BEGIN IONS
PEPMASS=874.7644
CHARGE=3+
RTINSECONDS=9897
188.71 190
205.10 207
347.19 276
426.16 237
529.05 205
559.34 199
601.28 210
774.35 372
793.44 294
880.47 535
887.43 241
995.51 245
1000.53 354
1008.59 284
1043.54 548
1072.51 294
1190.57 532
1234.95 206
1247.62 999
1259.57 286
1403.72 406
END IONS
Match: QAGADISMIGQFGVGFYSAYLVAEK (strong)
Elemental formula: C120H180N28O36S | Calculated monoisotopic mass: 2621.2836 Da | Measured neutral mass: 2621.271 Da | Residues whose order the peaks leave open: Q1-M8, G10-Q11, G13-V14, G15-F16, A19-Y20, L21-V22, A23-K25
What each peak is: 205.10 (int FG), 347.19 (y3), 426.16 (b5-NH3), 559.34 (y5), 774.35 (b8), 793.44 (y7), 880.47 (y8), 887.43 (b9), 1043.54 (y9), 1072.51 (b11), 1247.62 (y11), 1259.57 (b13-NH3), 1403.72 (y13)

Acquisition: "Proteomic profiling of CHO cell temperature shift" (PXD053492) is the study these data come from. The sample material stems from Cricetulus griseus. The sample: strain: CHO-K1 (monoclonal antibody producing); material: cells; medium: SFM-II; treatment: 37 °C (no shift). Digestion enzyme: trypsin. Recorded with HCD fragmentation (instrument: Orbitrap Eclipse).